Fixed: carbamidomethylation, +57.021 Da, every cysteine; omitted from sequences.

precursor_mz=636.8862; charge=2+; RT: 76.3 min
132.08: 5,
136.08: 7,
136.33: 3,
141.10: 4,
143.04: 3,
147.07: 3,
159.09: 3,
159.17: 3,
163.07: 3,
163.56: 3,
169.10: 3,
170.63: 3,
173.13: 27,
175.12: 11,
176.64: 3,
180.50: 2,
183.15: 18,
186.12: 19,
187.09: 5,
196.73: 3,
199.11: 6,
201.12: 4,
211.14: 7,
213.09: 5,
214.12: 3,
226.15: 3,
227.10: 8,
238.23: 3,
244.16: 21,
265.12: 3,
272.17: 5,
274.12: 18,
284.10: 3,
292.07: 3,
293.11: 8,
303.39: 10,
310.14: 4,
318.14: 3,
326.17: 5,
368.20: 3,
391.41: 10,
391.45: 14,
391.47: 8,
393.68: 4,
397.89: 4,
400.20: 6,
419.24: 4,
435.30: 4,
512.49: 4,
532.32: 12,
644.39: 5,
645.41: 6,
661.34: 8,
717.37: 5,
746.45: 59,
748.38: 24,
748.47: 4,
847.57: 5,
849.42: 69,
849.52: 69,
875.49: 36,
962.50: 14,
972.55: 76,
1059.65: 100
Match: NVPITLLLFSR
Confidence: 85%
Molecular formula: C60H101N15O15
Mass error: -1.8 ppm
Explained intensity: 26%
Bonds covered: 4 of 10
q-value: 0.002
Source protein: Mitochondrial proton/calcium exchanger protein (A0A5K4F3M2)
Residues: 386-396
Observed mass: 1271.758 Da
Residues the ladder does not order: N1-V2, P3-I4, L6-S10
Fragment assignments: 175.12 is y1, 186.12 is a2, 214.12 is b2, 748.47 is y6, 849.52 is y7, 1059.65 is y9
Likely interfering peptide: DWPETILFPR/2 at m/z 637.33, with 272.17 is y2, 419.24 is y3, 532.32 is y4, 645.41 is y5, 746.45 is y6, 875.49 is y7, 972.55 is y8

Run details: Sample: Schistosoma mansoni. Reanalysis of shotgun proteomics data from dissected esophageal fragments of adult Schistosoma mansoni worms, aimed at characterising esophageal gland proteins (such as MEG proteins) as potential vaccine antigens. The original design compared esophageal fragments with the posterior male body as a reference proteome. Conditions of this sample: material: esophageal fragment of adult worm; time: adult, 45 days after mouse infection. For digestion, trypsin was used. Which instrument? Q Exactive HF.